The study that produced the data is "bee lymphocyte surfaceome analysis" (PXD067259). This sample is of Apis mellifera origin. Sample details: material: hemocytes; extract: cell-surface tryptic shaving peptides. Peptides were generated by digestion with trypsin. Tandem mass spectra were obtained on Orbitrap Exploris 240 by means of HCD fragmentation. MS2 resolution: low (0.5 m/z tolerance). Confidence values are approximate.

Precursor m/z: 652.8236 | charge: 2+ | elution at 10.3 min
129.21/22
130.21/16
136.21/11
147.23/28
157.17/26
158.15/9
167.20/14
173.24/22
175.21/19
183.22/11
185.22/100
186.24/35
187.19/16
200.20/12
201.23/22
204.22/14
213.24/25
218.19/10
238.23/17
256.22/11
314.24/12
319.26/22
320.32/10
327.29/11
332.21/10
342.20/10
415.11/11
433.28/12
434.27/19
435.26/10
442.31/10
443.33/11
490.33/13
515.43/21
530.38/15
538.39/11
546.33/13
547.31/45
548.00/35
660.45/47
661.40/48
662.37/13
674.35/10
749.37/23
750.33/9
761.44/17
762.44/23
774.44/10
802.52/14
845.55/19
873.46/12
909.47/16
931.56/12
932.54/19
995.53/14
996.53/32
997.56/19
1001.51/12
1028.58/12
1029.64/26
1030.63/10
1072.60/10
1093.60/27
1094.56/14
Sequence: IVPSM(+15.99)TPEDTAK
Match probability: 99%
Formula: C55H93N13O21S; Monoisotopic mass: 1303.6330 Da; Precursor mass error: -0.2 ppm; Intensity explained: 29%; Backbone bonds with an ion: 8 of 11; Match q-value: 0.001; Taxon: Apis mellifera; Residues whose order the peaks leave open: I1-V2, S4-M5, P7-E8
Explained peaks: y1-H2O at 129.21, y1 at 147.23, a2 at 185.22, y2-H2O at 200.20, y2-NH3 at 201.23, b2 at 213.24, y2 at 218.19, y3 at 319.26, y4 at 434.27, y5-NH3 at 546.33, y6 at 660.45, y7 at 761.44, y9 at 995.53